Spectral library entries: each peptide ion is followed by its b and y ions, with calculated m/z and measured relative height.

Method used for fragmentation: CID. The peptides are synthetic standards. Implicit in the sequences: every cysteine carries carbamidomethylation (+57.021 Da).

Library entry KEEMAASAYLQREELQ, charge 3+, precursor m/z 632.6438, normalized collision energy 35
	194.097	1 (b(3)^2)
	258.145	2 (b(2))
	260.160	55 (y(2))
	295.136	1 (b(5)^2)
	337.677	1 (y(5)^2)
	374.171	2 (b(7)^2)
	387.187	1 (b(3))
	389.203	14 (y(3))
	401.706	10 (y(6)^2)
	409.689	4 (b(8)^2)
	458.248	12 (y(7)^2)
	491.221	23 (b(9)^2)
	518.228	22 (b(4))
	518.246	22 (y(4))
	539.780	11 (y(8)^2)
	547.763	51 (b(10)^2)
	575.299	8 (y(9)^2)
	589.265	12 (b(5))
	611.792	51 (b(11)^2)
	618.815	9 (y(10)^2)
	654.333	2 (y(11)^2)
	660.302	8 (b(6))
	674.347	46 (y(5))
	689.843	89 (b(12)^2)
	689.852	89 (y(12)^2)
	747.334	7 (b(7))
	754.364	111 (b(13)^2)
	755.372	40 (y(13)^2)
	802.405	59 (y(6))
	818.885	536 (b(14)^2)
	819.893	174 (y(14)^2)
	875.427	1000 (b(15)^2)
	884.415	14 (y(15)^2)
	915.489	19 (y(7))
	981.435	23 (b(9))
	1078.553	5 (y(8))
	1094.519	6 (b(10))
	1149.590	1 (y(9))
	1222.577	1 (b(11))
	1236.622	1 (y(10))
	1307.659	1 (y(11))
	1378.678	1 (b(12))
	1378.696	1 (y(12))
	1509.737	1 (y(13))

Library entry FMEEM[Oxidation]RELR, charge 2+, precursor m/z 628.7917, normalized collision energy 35
	175.119	5 (y(1))
	279.116	69 (b(2))
	287.177	20 (y(4)^2)
	288.203	1000 (y(2))
	360.695	182 (y(5)^2)
	408.159	50 (b(3))
	417.246	81 (y(3))
	425.216	150 (y(6)^2)
	485.194	35 (b(7)^2)
	489.737	62 (y(7)^2)
	537.201	69 (b(4))
	541.736	99 (b(8)^2)
	555.258	86 (y(8)^2)
	573.347	78 (y(4))
	684.237	12 (b(5))
	720.382	45 (y(5))
	840.338	41 (b(6))
	849.425	37 (y(6))
	969.380	822 (b(7))
	978.467	14 (y(7))
	1082.464	163 (b(8))
	1109.508	51 (y(8))

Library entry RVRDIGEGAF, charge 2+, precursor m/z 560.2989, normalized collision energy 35
	166.086	86 (y(1))
	237.123	41 (y(2))
	256.177	69 (b(2))
	294.145	67 (y(3))
	320.698	59 (b(5)^2)
	349.209	111 (b(6)^2)
	412.278	165 (b(3))
	413.730	1000 (b(7)^2)
	423.187	95 (y(4))
	432.714	11 (y(8)^2)
	442.241	255 (b(8)^2)
	477.759	909 (b(9)^2)
	480.209	70 (y(5))
	482.248	10 (y(9)^2)
	527.305	833 (b(4))
	593.293	773 (y(6))
	640.389	32 (b(5))
	697.410	38 (b(6))
	708.320	16 (y(7))
	826.453	77 (b(7))
	864.421	37 (y(8))
	883.474	7 (b(8))
	954.512	73 (b(9))
	963.489	73 (y(9))

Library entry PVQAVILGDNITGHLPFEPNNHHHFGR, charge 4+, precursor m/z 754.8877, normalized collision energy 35
	232.140	3 (y(2))
	264.133	5 (y(6)^3)
	302.148	17 (y(7)^3)
	325.187	135 (b(3))
	340.162	17 (y(8)^3)
	379.209	58 (y(3))
	395.696	38 (y(6)^2)
	396.224	111 (b(4))
	452.718	33 (y(7)^2)
	464.550	21 (y(11)^3)
	495.293	156 (b(5))
	496.901	8 (y(12)^3)
	509.739	6 (y(8)^2)
	516.268	43 (y(4))
	534.596	10 (y(13)^3)
	580.282	24 (y(14)^3)
	599.289	45 (y(15)^3)
	608.377	205 (b(6))
	622.787	20 (y(10)^2)
	632.972	51 (y(16)^3)
	653.327	71 (y(5))
	670.666	35 (y(17)^3)
	696.321	26 (y(11)^2)
	708.386	138 (b(14)^2)
	708.681	138 (y(18)^3)
	721.461	278 (b(7))
	744.848	237 (y(12)^2)
	747.023	143 (y(19)^3)
	766.030	646 (y(20)^3)
	778.482	30 (b(8))
	788.741	2 (b(22)^3)
	790.386	27 (y(6))
	801.390	105 (y(13)^2)
	803.725	719 (y(21)^3)
	813.454	17 (b(16)^2)
	834.428	30 (b(23)^3)
	841.419	1000 (y(22)^3)
	869.919	83 (y(14)^2)
	874.442	555 (y(23)^3)
	880.114	24 (b(24)^3)
	893.509	52 (b(9))
	898.121	588 (y(24)^3)
	898.430	588 (y(15)^2)
	904.428	66 (y(7))
	929.137	90 (b(25)^3)
	940.807	860 (y(25)^3)
	948.144	22 (b(26)^3)
	948.954	86 (y(16)^2)
	951.510	61 (b(18)^2)
	973.830	46 (y(26)^3)
	1005.496	11 (y(17)^2)
	1007.552	33 (b(10))
	1062.517	46 (y(18)^2)
	1115.524	27 (y(9))
	1120.031	9 (y(19)^2)
	1120.636	24 (b(11))
	1148.541	115 (y(20)^2)
	1182.608	13 (b(22)^2)
	1205.083	31 (y(21)^2)
	1221.684	19 (b(12))
	1244.567	7 (y(10))
	1261.625	35 (y(22)^2)
	1278.705	22 (b(13))
	1311.160	8 (y(23)^2)
	1319.667	6 (b(24)^2)
	1346.678	17 (y(24)^2)
	1488.688	9 (y(12))
	1528.848	4 (b(15))
	1902.012	3 (b(18))

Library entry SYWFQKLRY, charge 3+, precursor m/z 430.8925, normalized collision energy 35
	182.081	5 (y(1))
	226.137	1 (y(3)^2)
	251.103	72 (b(2))
	290.184	5 (y(4)^2)
	338.182	3 (y(2))
	354.214	3 (y(5)^2)
	420.706	1 (b(6)^2)
	427.748	1 (y(6)^2)
	437.182	2 (b(3))
	451.266	11 (y(3))
	477.248	1 (b(7)^2)
	520.787	1000 (y(7)^2)
	555.298	10 (b(8)^2)
	579.361	10 (y(4))
	584.250	1 (b(4))
	602.319	26 (y(8)^2)
	707.420	3 (y(5))
	712.309	2 (b(5))
	840.404	1 (b(6))
	854.488	1 (y(6))

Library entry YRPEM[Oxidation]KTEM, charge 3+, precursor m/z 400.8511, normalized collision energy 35
	150.058	158 (y(1))
	209.116	5 (b(3)^2)
	273.637	50 (b(4)^2)
	279.101	16 (y(2))
	320.172	302 (b(2))
	328.143	39 (y(5)^2)
	347.155	212 (b(5)^2)
	380.149	511 (y(3))
	392.664	352 (y(6)^2)
	411.202	17 (b(6)^2)
	417.224	15 (b(3))
	441.191	516 (y(7)^2)
	461.726	65 (b(7)^2)
	508.244	248 (y(4))
	519.241	166 (y(8)^2)
	526.247	1000 (b(8)^2)
	546.267	53 (b(4))
	655.279	36 (y(5))
	693.302	23 (b(5))
	784.322	6 (y(6))
	821.397	7 (b(6))

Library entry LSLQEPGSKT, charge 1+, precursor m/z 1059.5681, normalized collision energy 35
	314.207	1 (b(3))
	335.193	20 (y(3))
	392.214	12 (y(4))
	442.266	14 (b(4))
	489.267	1000 (y(5))
	571.309	48 (b(5))
	618.309	63 (y(6))
	668.361	9 (b(6))
	725.383	35 (b(7))
	746.368	32 (y(7))
	812.415	117 (b(8))
	859.452	104 (y(8))
	940.510	103 (b(9))
	946.484	37 (y(9))

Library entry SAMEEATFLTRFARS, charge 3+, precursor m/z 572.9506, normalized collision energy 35
	167.098	1 (y(3)^2)
	262.151	8 (y(2))
	290.117	23 (b(3))
	318.682	13 (y(5)^2)
	333.188	7 (y(3))
	369.206	34 (y(6)^2)
	419.159	33 (b(4))
	425.748	35 (y(7)^2)
	480.257	39 (y(4))
	499.283	77 (y(8)^2)
	548.202	43 (b(5))
	549.806	75 (y(9)^2)
	585.325	123 (y(10)^2)
	619.239	42 (b(6))
	619.298	42 (b(11)^2)
	636.358	2 (y(5))
	649.846	235 (y(11)^2)
	692.832	5 (b(12)^2)
	714.367	715 (y(12)^2)
	720.287	12 (b(7))
	728.350	7 (b(13)^2)
	737.405	8 (y(6))
	779.888	1000 (y(13)^2)
	806.401	13 (b(14)^2)
	815.406	24 (y(14)^2)
	850.489	3 (y(7))
	867.355	6 (b(8))
	980.439	7 (b(9))
	997.558	1 (y(8))
	1081.487	2 (b(10))
	1098.605	1 (y(9))
	1237.588	1 (b(11))

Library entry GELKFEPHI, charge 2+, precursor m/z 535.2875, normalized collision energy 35
	187.071	37 (b(2))
	248.132	1 (y(4)^2)
	269.161	125 (y(2))
	288.163	4 (b(5)^2)
	300.155	41 (b(3))
	321.666	3 (y(5)^2)
	352.684	4 (b(6)^2)
	366.214	839 (y(3))
	385.713	126 (y(6)^2)
	401.211	10 (b(7)^2)
	428.250	54 (b(4))
	442.255	938 (y(7)^2)
	469.740	1000 (b(8)^2)
	495.256	110 (y(4))
	506.777	12 (y(8)^2)
	575.319	66 (b(5))
	642.325	459 (y(5))
	704.361	788 (b(6))
	770.420	167 (y(6))
	801.414	104 (b(7))
	883.504	61 (y(7))
	938.473	41 (b(8))

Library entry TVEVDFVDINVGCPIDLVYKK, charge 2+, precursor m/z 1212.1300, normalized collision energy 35
	429.234	48 (b(4))
	438.271	104 (y(3))
	537.340	92 (y(4))
	544.261	89 (b(5))
	646.358	26 (y(11)^2)
	650.424	319 (y(5))
	691.330	133 (b(6))
	703.379	16 (y(12)^2)
	759.921	93 (y(13)^2)
	765.451	136 (y(6))
	790.398	132 (b(7))
	817.435	18 (y(14)^2)
	866.969	53 (y(15)^2)
	878.535	15 (y(7))
	905.425	169 (b(8))
	940.503	484 (y(16)^2)
	975.587	447 (y(8))
	998.016	160 (y(17)^2)
	1018.509	127 (b(9))
	1047.551	331 (y(18)^2)
	1112.072	316 (y(19)^2)
	1132.552	85 (b(10))
	1135.618	230 (y(9))
	1161.606	48 (y(20)^2)
	1192.639	1000 (y(10))
	1231.620	177 (b(11))
	1288.642	54 (b(12))
	1291.708	258 (y(11))
	1405.751	824 (y(12))
	1448.673	113 (b(13))
	1518.835	689 (y(13))
	1545.725	2 (b(14))
	1633.862	703 (y(14))
	1658.809	40 (b(15))
	1732.930	159 (y(15))
	1773.836	70 (b(16))
	1879.999	77 (y(16))
	1886.920	21 (b(17))
	1985.989	48 (b(18))
	1995.026	77 (y(17))

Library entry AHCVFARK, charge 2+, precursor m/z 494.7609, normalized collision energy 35
	147.113	32 (y(1))
	209.103	578 (b(2))
	261.163	30 (y(4)^2)
	303.214	42 (y(2))
	308.139	9 (b(5)^2)
	369.134	318 (b(3))
	374.251	93 (y(3))
	390.713	84 (y(6)^2)
	421.708	230 (b(7)^2)
	459.242	447 (y(7)^2)
	468.202	324 (b(4))
	521.319	329 (y(4))
	615.271	65 (b(5))
	620.388	328 (y(5))
	686.308	48 (b(6))
	780.419	1000 (y(6))
	842.409	76 (b(7))

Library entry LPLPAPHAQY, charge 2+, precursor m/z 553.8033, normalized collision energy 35
	182.081	16 (y(1))
	211.144	210 (b(2))
	308.148	5 (y(5)^2)
	310.140	23 (y(2))
	324.228	208 (b(3))
	381.177	22 (y(3))
	399.237	17 (b(8)^2)
	421.281	9 (b(4))
	448.735	191 (y(8)^2)
	463.266	467 (b(9)^2)
	492.318	81 (b(5))
	497.261	277 (y(9)^2)
	518.236	12 (y(4))
	589.371	4 (b(6))
	615.289	156 (y(5))
	686.326	35 (y(6))
	726.430	78 (b(7))
	783.378	1000 (y(7))
	797.467	82 (b(8))
	896.462	167 (y(8))
	925.525	31 (b(9))
	993.515	24 (y(9))

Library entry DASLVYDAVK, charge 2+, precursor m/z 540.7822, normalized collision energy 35
	187.071	100 (b(2))
	246.181	40 (y(2))
	274.103	151 (b(3))
	298.158	2 (y(5)^2)
	317.218	25 (y(3))
	347.692	3 (y(6)^2)
	387.187	246 (b(4))
	404.234	12 (y(7)^2)
	432.245	121 (y(4))
	447.750	200 (y(8)^2)
	483.269	14 (y(9)^2)
	486.256	592 (b(5))
	595.309	898 (y(5))
	649.319	74 (b(6))
	694.377	1000 (y(6))
	764.346	26 (b(7))
	807.461	336 (y(7))
	835.383	54 (b(8))
	894.493	441 (y(8))
	934.452	181 (b(9))
	965.530	1 (y(9))

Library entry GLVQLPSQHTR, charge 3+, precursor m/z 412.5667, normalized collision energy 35
	171.113	160 (b(2))
	175.119	3 (y(1))
	207.116	1 (y(3)^2)
	270.181	169 (b(3))
	271.146	23 (y(4)^2)
	276.167	8 (y(2))
	314.662	25 (y(5)^2)
	363.188	337 (y(6)^2)
	398.240	51 (b(4))
	419.730	184 (y(7)^2)
	480.767	1 (b(9)^2)
	483.759	927 (y(8)^2)
	511.324	95 (b(5))
	533.294	1000 (y(9)^2)
	541.284	9 (y(4))
	608.377	9 (b(6))
	628.316	11 (y(5))
	695.409	3 (b(7))
	725.369	30 (y(6))
	838.453	5 (y(7))